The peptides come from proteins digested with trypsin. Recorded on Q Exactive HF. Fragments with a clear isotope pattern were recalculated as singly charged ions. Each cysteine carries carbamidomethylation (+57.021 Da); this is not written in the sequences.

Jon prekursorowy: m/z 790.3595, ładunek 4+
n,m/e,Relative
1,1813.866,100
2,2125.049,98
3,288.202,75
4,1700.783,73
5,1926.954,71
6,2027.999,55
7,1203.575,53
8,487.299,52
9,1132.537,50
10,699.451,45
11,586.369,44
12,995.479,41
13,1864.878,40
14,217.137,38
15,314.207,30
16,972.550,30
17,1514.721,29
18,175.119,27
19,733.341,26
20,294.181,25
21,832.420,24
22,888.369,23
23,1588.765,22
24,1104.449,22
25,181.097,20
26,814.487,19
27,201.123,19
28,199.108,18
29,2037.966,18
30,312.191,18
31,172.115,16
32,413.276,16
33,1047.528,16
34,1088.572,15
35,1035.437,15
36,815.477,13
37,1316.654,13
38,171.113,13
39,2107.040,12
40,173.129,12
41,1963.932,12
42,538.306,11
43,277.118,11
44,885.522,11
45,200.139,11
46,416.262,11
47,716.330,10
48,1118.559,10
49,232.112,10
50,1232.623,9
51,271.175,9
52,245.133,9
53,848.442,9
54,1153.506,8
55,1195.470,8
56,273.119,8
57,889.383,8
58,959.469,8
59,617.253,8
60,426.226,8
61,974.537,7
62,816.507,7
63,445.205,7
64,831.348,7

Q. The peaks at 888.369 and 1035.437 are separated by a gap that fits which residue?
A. The separation is 147.068, consistent with phenylalanine (F) at residue mass 147.068.

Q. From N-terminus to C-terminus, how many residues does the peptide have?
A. Peptide length = 28 residues.

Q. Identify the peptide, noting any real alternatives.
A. VPAFEGDDGFCVFESNAIAHYVSNEDLR, probability 98%

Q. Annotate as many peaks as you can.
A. y1 (175.119) | y2-NH3 (271.175) | internal SNA (273.119) | y2 (288.202) | internal PAFE (445.205) | internal PAFEGD (617.253) | b7 (716.330) | y6 (733.341) | b8 (831.348) | y7 (832.420) | b9 (888.369) | y8 (995.479) | b10 (1035.437) | y9 (1132.537) | b11 (1195.470) | y10 (1203.575) | y11 (1316.654) | y14 (1588.765) | y15-NH3 (1700.783) | y16 (1864.878) | y17 (1963.932)

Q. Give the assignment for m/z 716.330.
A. The identity of the m/z 716.330 peak is b7: the first 7 residues (VPAFEGD), charge 1+.